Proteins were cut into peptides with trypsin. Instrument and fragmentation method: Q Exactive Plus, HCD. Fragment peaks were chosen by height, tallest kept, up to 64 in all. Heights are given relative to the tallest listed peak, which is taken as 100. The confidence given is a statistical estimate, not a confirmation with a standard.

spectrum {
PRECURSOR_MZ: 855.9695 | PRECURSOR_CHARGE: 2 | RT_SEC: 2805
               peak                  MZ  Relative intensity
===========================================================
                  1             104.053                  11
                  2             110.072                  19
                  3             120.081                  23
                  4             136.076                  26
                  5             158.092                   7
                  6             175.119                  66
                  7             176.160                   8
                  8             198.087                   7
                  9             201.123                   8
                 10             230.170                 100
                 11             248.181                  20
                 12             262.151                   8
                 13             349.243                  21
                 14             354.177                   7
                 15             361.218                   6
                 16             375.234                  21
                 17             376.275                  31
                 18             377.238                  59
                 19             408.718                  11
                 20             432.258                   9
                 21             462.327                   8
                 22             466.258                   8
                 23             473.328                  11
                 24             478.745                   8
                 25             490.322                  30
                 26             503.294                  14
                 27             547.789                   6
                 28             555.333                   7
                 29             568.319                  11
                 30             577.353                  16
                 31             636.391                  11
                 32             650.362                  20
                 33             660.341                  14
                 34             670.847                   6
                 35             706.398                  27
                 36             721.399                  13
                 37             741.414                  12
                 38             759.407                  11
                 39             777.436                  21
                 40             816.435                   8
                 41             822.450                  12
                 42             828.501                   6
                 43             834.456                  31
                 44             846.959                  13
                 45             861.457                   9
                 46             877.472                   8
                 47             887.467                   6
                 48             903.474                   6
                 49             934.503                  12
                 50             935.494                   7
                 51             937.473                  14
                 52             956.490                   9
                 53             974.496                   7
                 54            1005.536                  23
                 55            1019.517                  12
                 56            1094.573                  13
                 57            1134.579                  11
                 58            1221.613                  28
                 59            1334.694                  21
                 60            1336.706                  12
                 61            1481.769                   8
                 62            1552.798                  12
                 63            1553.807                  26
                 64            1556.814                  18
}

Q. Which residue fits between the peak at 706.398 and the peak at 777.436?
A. Gap: 71.038 | Match: alanine (A) | Residue mass: 71.037

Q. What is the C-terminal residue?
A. Arginine, R.

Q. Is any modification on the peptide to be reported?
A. Yes. Modification(s): a TMT 6/10/11-plex tag on the N-terminus.

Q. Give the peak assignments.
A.
mz,ion
120.081,Imm-F
136.076,Imm-Y
158.092,y1-NH3
175.119,y1
201.123,internal LS
230.170,intact tag
349.243,a1
375.234,y3
377.238,b1
462.327,a2
490.322,b2
577.353,b3
706.398,b4
777.436,b5
834.456,b6
846.959,p-H2O²⁺
877.472,y7
934.503,y8
1005.536,y9
1094.573,b8
1134.579,y10
1221.613,y11
1334.694,y12
1336.706,b10

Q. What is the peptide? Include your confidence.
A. [TMT6plex]-FLSEAGPYLETVR
Estimated probability: 99%